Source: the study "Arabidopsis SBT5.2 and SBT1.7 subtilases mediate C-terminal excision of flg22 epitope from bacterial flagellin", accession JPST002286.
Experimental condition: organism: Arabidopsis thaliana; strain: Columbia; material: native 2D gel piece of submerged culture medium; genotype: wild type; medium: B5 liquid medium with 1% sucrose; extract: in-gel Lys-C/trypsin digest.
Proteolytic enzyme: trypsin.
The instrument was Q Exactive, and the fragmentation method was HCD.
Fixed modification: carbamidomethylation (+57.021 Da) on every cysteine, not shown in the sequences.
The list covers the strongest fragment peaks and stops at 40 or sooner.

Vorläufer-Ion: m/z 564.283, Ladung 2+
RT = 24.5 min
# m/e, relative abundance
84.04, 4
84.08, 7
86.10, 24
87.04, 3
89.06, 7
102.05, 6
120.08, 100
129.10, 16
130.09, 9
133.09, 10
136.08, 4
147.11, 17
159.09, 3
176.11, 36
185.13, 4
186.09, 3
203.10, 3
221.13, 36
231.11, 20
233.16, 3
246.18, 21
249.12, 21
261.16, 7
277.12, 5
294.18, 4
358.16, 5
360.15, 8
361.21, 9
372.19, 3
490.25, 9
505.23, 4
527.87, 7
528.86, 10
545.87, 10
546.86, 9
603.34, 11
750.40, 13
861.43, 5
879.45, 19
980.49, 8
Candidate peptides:
* FTEFLEDVK [99%]
Mods: none; Theoretical neutral mass: 1126.5546 Da; Matched intensity: 76%; Measured neutral mass: 1126.551 Da
Peaks accounted for: 147.11 y1; 246.18 y2; 361.21 y3; 490.25 y4; 603.34 y5; 750.40 y6; 879.45 y7; 980.49 y8; 249.12 b2; 129.10 y1-18; 130.09 y1-17; 231.11 b2-18; 360.15 b3-18; 221.13 a2; 233.16 internal FL-28; 261.16 internal FL; 277.12 internal EF; 358.16 internal LED; 505.23 internal FLED; 84.04 imm. E-18; 84.08 imm. K-17; 86.10 imm. L/I; 102.05 imm. E; 120.08 imm. F